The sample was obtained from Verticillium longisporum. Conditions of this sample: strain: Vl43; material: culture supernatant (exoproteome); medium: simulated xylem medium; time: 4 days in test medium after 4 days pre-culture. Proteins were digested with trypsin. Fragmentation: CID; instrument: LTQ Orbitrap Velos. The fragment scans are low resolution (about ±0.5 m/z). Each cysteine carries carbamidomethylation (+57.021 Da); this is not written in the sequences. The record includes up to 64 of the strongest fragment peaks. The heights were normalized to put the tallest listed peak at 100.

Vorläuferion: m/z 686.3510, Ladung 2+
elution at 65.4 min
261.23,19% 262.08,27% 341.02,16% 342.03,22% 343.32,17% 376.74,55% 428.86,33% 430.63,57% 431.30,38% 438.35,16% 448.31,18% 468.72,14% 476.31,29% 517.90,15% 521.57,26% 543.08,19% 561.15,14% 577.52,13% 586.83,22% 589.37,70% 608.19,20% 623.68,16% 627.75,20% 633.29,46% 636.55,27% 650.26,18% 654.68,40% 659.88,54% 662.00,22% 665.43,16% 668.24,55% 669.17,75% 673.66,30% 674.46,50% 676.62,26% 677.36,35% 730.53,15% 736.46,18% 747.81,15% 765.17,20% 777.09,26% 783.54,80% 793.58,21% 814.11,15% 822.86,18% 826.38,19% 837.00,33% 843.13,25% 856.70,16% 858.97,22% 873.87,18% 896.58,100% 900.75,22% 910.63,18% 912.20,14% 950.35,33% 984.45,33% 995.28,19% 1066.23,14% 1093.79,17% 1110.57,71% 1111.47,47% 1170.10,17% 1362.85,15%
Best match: NFDVIFDFLNK
Assignment confidence: 99%
Precursor error: +0.3 ppm
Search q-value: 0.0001
From protein: Peptidase M14 domain-containing protein (BN1723_012384, A0A0G4LHD7)
Location: 222-232
Taxon: Verticillium longisporum
Precursor neutral mass: 1370.687 Da
Residues the ladder does not order: N1-F2, D3-V4, F8-L9, N10-K11
Annotated peaks: y2 261.23 | b2 262.08 | a4 448.31 | b4 476.31 | y4 521.57 | b5 589.37 | y5 636.55 | precursor-H2O++ 677.36 | b6 736.46 | y6 783.54 | y7 896.58 | y9 1110.57 | y9 13C 1111.47